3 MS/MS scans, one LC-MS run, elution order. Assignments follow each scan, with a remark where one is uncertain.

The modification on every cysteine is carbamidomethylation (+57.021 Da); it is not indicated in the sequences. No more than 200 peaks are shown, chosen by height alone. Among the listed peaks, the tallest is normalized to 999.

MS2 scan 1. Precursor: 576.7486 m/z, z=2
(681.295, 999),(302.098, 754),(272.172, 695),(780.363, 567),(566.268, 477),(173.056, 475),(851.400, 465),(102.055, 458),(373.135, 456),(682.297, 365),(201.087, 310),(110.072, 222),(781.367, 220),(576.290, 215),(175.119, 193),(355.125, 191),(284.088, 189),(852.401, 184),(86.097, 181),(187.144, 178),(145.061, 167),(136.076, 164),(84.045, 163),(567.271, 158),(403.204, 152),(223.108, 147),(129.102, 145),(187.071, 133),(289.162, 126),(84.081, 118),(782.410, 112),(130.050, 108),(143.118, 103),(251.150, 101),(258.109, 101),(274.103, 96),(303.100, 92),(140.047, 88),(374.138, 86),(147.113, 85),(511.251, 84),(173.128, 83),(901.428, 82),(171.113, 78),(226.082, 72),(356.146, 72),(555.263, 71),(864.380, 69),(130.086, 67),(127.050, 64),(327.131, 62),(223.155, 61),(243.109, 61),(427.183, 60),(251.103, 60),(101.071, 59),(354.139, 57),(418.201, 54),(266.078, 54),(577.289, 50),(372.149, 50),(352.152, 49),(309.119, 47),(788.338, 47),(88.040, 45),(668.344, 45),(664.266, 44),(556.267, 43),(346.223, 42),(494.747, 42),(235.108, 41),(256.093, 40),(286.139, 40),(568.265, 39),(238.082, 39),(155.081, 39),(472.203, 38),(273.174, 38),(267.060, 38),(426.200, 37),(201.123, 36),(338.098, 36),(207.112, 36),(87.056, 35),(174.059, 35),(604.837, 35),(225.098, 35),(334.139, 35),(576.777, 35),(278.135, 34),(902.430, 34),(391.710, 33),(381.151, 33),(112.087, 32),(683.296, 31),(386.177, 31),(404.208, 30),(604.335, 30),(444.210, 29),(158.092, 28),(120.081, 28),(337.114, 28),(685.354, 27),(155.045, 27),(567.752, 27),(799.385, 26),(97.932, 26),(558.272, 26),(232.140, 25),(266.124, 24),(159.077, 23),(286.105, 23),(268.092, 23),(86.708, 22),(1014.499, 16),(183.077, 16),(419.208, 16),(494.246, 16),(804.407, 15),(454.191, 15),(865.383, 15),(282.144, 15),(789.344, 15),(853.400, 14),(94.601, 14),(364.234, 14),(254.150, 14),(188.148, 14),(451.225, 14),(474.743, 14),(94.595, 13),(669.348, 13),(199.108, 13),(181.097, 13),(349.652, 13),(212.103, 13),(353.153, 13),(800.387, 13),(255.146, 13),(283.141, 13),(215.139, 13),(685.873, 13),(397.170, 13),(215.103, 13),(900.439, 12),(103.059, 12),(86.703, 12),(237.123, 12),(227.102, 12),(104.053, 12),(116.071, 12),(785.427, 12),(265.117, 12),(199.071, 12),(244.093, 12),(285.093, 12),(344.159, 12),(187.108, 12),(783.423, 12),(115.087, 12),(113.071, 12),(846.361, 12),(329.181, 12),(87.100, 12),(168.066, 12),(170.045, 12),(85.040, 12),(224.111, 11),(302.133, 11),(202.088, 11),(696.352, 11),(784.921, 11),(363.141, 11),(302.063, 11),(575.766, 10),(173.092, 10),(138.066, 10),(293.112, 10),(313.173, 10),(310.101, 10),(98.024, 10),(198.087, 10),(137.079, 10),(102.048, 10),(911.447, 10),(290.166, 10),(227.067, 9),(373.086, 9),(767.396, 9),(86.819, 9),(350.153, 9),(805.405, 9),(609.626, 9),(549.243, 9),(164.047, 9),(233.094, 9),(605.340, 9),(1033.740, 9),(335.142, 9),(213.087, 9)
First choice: EGDAVDYNGGR
Assignment confidence: 75%
Competing matches: -
Interpreted peaks: 681.295 y6, 302.098 b3, 780.363 y7, 566.268 y5, 173.056 GD internal, 851.400 y8, 102.055 a1, 373.135 b4, 682.297 y6 M+1, 781.367 y7 M+1, 175.119 y1, 355.125 b4-H2O, 284.088 b3-H2O, 852.401 y8 M+1, 145.061 GD-CO internal, 136.076 Y immonium, 84.045 E-H2O immonium, 567.271 y5 M+1, 403.204 y4, 187.071 b2, 289.162 y3, 143.118 AV-CO internal, 274.103 a3, 303.100 b3 M+1, 374.138 b4 M+1, 171.113 AV internal, 88.040 D immonium, 664.266 y6-NH3, 286.139 DAV internal, 472.203 b5, 426.200 y8(2+), 87.056 N immonium, 174.059 GD internal M+1, 112.087 R-NH3 immonium, 683.296 y6 M+2, 386.177 y4-NH3, 404.208 y4 M+1, 444.210 a5, 158.092 y1-NH3, 232.140 y2, 159.077 a2, 454.191 b5-H2O, 853.400 y8 M+2, 215.103 VD internal, 103.059 a1 M+1, 244.093 GDA internal, 285.093 b3-H2O M+1, 187.108 VD-CO internal, 137.079 Y immonium M+1, 290.166 y3 M+1, 549.243 y5-NH3

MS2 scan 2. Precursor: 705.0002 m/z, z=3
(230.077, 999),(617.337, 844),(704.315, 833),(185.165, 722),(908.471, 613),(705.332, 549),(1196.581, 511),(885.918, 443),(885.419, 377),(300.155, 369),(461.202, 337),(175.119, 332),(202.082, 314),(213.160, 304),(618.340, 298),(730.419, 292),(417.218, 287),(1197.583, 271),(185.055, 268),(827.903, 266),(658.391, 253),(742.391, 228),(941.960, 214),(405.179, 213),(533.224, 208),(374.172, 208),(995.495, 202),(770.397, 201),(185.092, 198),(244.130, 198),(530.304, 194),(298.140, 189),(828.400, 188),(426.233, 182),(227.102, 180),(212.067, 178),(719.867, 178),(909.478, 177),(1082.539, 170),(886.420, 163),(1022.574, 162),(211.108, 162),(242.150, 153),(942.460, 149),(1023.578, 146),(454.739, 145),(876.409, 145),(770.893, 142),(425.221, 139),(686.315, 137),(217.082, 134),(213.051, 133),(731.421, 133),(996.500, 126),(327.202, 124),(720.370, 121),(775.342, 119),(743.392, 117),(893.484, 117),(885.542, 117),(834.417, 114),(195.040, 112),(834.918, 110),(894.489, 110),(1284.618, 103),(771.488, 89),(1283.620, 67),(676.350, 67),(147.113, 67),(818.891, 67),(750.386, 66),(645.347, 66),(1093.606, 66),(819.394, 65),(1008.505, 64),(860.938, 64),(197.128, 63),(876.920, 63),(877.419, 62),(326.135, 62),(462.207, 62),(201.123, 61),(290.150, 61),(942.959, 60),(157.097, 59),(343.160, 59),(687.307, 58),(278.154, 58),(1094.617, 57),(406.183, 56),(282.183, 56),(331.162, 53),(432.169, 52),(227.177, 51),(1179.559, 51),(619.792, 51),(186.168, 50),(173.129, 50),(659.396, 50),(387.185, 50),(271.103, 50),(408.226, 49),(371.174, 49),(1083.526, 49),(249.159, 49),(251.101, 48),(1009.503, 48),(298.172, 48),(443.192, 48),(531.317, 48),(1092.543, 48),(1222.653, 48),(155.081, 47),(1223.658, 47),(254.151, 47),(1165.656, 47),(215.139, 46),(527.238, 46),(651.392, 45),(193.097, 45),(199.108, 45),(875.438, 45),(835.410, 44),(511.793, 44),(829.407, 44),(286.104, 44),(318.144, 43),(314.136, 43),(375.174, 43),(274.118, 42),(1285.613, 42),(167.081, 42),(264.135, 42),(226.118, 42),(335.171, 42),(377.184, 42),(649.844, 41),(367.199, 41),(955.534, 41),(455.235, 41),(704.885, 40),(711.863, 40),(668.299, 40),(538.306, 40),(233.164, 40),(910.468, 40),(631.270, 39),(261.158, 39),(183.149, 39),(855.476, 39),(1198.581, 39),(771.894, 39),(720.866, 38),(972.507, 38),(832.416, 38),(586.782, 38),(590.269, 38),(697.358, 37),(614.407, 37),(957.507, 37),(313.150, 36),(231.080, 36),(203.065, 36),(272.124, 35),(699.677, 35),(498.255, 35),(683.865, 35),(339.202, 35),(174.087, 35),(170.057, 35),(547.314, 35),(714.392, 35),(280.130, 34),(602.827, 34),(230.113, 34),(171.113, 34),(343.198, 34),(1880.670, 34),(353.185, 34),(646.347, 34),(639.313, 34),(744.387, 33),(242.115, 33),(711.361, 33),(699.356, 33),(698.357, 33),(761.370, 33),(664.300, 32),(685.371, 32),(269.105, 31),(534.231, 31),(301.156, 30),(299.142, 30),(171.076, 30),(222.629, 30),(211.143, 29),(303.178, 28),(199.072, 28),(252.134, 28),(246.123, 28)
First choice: DNIDDTSEEAHNLGAEILR selected as M+1
Assignment confidence: 99%
Competing matches: -
Interpreted peaks: 230.077 b2, 885.918 y16(2+) M+1, 885.419 y16(2+), 175.119 y1, 202.082 a2, 827.903 y15(2+), 658.391 y6, 941.960 y17(2+), 770.397 y14(2+), 828.400 y15(2+) M+1, 212.067 b2-H2O, 719.867 y13(2+), 886.420 y16(2+) M+2, 1022.574 y9, 242.150 LGA internal, 942.460 y17(2+) M+1, 1023.578 y9 M+1, 876.409 y16-H2O(2+), 770.893 y14(2+) M+1, 213.051 b2-NH3, 720.370 y13(2+) M+1, 676.350 y12(2+), 818.891 y15-H2O(2+), 1093.606 y10, 819.394 y15-H2O(2+) M+1, 326.135 b3-NH3, 942.959 y17(2+) M+2, 343.160 b3, 1094.617 y10 M+1, 659.396 y6 M+1, 1222.653 y11, 1223.658 y11 M+1, 511.793 y9(2+), 711.863 y13-NH3(2+) M+1, 538.306 y10-H2O(2+), 720.866 y13(2+) M+2, 231.080 b2 M+1, 547.314 y10(2+), 602.827 y11-H2O(2+), 711.361 y13-NH3(2+)

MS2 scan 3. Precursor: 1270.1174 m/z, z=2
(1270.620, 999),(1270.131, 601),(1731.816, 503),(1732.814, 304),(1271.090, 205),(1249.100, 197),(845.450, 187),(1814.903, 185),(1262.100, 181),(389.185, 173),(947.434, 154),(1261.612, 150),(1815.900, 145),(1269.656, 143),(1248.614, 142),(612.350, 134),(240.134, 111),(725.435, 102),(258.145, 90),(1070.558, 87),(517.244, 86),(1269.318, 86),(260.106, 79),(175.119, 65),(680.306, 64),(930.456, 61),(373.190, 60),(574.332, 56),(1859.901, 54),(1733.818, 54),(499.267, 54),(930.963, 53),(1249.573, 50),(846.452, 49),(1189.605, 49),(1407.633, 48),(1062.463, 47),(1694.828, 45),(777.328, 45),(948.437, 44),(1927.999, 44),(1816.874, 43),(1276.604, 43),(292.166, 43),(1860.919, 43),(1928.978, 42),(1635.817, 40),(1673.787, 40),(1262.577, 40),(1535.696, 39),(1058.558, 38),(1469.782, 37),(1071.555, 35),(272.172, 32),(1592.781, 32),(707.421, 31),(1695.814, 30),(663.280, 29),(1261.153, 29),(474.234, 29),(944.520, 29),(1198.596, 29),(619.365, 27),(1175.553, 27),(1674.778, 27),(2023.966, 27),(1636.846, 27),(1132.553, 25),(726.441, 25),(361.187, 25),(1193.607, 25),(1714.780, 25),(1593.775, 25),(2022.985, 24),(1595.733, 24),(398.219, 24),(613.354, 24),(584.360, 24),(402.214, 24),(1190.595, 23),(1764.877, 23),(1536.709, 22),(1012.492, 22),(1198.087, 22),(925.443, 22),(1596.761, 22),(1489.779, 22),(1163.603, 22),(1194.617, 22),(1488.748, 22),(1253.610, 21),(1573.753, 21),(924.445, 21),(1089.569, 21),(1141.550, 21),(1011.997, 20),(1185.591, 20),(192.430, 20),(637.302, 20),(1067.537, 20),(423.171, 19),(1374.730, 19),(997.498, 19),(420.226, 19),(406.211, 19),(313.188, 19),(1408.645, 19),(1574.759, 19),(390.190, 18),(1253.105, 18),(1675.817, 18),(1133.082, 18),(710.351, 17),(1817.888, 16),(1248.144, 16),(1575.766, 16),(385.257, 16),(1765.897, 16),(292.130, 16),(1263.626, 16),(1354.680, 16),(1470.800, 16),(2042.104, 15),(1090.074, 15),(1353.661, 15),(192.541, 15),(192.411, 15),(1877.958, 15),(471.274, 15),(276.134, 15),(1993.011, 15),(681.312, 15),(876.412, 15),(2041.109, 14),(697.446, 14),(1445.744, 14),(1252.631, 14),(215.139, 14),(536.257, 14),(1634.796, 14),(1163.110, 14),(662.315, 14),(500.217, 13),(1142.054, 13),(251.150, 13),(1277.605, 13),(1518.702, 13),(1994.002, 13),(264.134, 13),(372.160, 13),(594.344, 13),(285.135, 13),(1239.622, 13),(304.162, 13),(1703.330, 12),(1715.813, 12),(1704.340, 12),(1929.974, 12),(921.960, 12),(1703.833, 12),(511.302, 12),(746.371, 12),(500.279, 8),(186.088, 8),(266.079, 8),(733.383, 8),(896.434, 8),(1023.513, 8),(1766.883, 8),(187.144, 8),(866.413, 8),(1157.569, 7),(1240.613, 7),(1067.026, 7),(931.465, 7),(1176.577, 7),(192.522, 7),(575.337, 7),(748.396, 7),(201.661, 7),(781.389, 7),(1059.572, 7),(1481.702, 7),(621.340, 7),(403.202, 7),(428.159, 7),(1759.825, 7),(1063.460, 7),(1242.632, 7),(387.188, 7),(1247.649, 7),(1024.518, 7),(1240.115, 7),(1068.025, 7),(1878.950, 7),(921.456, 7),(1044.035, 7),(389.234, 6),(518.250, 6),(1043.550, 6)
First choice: [Carbamyl]-TLMQYKPVQMTIDAVNCAQER
Assignment confidence: 90%
Competing matches: -
Interpreted peaks: 1731.816 y15, 1732.814 y15 M+1, 389.185 b3, 947.434 y8, 1261.612 prec-NH3(2+), 240.134 b2-H2O, 258.145 b2, 517.244 b4, 260.106 MQ internal, 175.119 y1, 680.306 b5, 930.456 y16(2+), 373.190 LMQ internal, 1859.901 y16, 1733.818 y15 M+2, 930.963 y16(2+) M+1, 1407.633 y12, 1062.463 y9, 777.328 y6, 948.437 y8 M+1, 1276.604 y11, 292.166 YK internal, 1860.919 y16 M+1, 1535.696 y13, 1592.781 b13, 663.280 y5, 1198.596 y20(2+) M+1, 1175.553 y10, 1132.553 y19-H2O(2+), 361.187 a3, 1714.780 y15-NH3, 1593.775 b13 M+1, 2022.985 y17, 1536.709 y13 M+1, 1012.492 y17(2+) M+1, 1198.087 y20(2+), 1141.550 y19(2+), 1011.997 y17(2+), 423.171 MQY internal, 420.226 QYK internal, 1408.645 y12 M+1, 390.190 b3 M+1, 292.130 QY internal, 1263.626 b10, 681.312 b5 M+1, 876.412 y7, 215.139 TI internal, 536.257 LMQY internal, 500.217 b4-NH3, 1142.054 y19(2+) M+1, 1277.605 y11 M+1, 264.134 QY-CO internal, 304.162 y2, 921.960 y16-NH3(2+), 187.144 TI-CO internal, 866.413 y15(2+), 1067.026 y18-H2O(2+), 931.465 y16(2+) M+2, 1063.460 y9 M+1, 921.456 y16-H2O(2+), 518.250 b4 M+1

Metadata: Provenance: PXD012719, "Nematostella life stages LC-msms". Origin (species): Nematostella vectensis. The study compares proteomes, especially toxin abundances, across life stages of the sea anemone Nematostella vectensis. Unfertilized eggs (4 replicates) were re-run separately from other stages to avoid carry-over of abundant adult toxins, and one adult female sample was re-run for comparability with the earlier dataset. Protease for the digest: trypsin. The instrument was Q Exactive, and the fragmentation method was HCD.